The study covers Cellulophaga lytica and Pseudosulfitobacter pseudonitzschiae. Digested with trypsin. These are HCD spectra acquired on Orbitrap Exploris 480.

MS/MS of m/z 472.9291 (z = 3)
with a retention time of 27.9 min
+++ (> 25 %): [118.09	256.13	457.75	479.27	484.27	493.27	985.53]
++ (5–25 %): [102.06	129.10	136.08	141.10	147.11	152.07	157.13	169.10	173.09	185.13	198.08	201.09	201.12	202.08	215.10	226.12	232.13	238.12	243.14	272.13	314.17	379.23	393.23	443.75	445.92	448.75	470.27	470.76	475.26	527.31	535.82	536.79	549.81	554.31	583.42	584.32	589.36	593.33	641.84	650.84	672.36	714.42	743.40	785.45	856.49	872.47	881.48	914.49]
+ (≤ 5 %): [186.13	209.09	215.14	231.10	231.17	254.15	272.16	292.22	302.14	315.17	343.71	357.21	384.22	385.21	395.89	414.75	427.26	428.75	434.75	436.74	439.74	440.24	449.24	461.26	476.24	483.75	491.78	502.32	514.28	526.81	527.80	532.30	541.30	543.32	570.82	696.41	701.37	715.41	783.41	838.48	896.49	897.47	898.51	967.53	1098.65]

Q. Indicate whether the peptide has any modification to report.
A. No.

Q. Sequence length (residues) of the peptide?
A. The peptide is 13 residues long.

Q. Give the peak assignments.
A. 102.06 -> Imm-E, 118.09 -> y1, 157.13 -> internal-LA-28, 173.09 -> internal-AE-28, 185.13 -> internal-LA, 186.13 -> b3^2, 201.09 -> internal-AE, 201.12 -> internal-LS, 202.08 -> internal-SN, 215.10 -> y2-17, 226.12 -> b2-17, 231.10 -> internal-TE, 232.13 -> y2, 254.15 -> internal-ALS-18, 272.13 -> internal-AEA, 272.16 -> internal-ALS, 302.14 -> y3-17, 314.17 -> internal-ELA, 384.22 -> b7-18^2, 393.23 -> b7^2, 448.75 -> b8-18^2, 457.75 -> b8^2, 484.27 -> b9-18^2, 493.27 -> b9^2, 541.30 -> b10-17^2, 549.81 -> b10^2, 584.32 -> b11-18^2, 593.33 -> b11^2, 641.84 -> b12-17^2, 714.42 -> b6, 785.45 -> b7, 896.49 -> b8-18, 897.47 -> b8-17, 914.49 -> b8, 967.53 -> b9-18, 985.53 -> b9

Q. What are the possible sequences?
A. NKKTELAEALSNV
Assignment confidence: 0.99

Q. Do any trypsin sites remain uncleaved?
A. Count: 2. Location: after K2 and K3.